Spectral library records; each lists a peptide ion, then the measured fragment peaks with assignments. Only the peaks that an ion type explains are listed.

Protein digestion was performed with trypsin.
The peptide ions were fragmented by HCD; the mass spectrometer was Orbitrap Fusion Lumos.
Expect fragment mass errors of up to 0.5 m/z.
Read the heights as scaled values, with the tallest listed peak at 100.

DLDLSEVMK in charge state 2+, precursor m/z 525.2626
201.16 100 a2+
229.13 26 b2+
260.17 13 y2-H2O+
278.21 10 y2+
316.17 6 a3+
344.15 15 b3+
377.23 9 y3+
411.20 7 y7++
429.25 6 a4+
506.37 7 y4+
516.18 10 prec-H2O++
544.27 10 b5+
576.37 6 y5-NH3+
593.29 29 y5+
594.22 8 y5+ isotope
706.48 31 y6+
707.40 9 y6+ isotope
772.46 6 b7+
803.44 6 y7-H2O+
821.46 83 y7+
822.47 38 y7+ isotope
Confidence: high